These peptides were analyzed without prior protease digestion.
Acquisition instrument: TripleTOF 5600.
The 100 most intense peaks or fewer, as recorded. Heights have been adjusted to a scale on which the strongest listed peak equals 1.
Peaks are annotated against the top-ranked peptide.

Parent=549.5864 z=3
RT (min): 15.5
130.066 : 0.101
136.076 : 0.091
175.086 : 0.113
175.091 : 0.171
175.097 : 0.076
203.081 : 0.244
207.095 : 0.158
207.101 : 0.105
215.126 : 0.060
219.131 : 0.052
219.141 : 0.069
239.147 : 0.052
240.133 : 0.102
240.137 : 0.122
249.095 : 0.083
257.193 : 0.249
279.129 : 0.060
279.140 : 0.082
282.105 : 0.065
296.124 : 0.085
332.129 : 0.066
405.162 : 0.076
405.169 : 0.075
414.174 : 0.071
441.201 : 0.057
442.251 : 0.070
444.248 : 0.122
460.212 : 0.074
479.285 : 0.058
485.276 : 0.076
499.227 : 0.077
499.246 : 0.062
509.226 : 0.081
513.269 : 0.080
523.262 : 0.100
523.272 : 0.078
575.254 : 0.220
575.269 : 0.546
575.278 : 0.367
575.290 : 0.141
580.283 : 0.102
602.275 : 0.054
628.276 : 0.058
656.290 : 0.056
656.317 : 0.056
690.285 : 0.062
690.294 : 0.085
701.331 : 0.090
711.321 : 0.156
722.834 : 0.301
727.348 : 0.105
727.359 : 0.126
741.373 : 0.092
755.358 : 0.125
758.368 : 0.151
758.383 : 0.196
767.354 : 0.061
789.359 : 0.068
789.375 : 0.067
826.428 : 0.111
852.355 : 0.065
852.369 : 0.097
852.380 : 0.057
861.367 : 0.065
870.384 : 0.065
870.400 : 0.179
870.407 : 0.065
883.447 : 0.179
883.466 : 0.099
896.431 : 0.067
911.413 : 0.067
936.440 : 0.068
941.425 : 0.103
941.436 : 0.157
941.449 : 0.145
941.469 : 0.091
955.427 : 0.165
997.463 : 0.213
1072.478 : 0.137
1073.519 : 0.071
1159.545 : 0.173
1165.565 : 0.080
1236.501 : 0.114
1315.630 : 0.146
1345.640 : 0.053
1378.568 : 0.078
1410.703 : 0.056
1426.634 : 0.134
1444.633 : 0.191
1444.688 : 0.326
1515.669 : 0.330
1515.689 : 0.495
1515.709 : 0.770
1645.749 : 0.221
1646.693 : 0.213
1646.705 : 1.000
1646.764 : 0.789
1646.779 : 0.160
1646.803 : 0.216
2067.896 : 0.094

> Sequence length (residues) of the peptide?
Length: 14 residues.

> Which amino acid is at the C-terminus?
Residue: aspartate (D).

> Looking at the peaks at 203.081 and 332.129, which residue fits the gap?
Gap 129.048: glutamate (E), residue mass 129.043.

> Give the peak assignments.
575.269 -> y(5); 690.294 -> y(6) +D; 789.359 -> y(7) +V; 936.440 -> y(8) +F; 1073.519 -> y(9) +H; 1315.630 -> y(11) +IE; 1444.633 -> y(12) +E; 722.834 -> y(12)++; 1515.689 -> y(13) +A; 758.368 -> y(13)++; 203.081 -> b(2) +MA; 332.129 -> b(3) +E; 711.321 -> b(6) +IEH; 1072.478 -> b(9) +FVD; 460.212 -> y(4)-H2O; 279.129 -> y(5)-H2O++; 1426.634 -> y(12)-H2O; 175.091 -> a(2); 414.174 -> int EHF; 499.227 -> int HFVD

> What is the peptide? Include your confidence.
MAEIEHFVDPSEKD (0.99)

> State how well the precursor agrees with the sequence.
From the calculated m/z, 549.5837, an error of +4.8 ppm follows.

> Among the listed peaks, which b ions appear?
b2, b3, b6 and b9.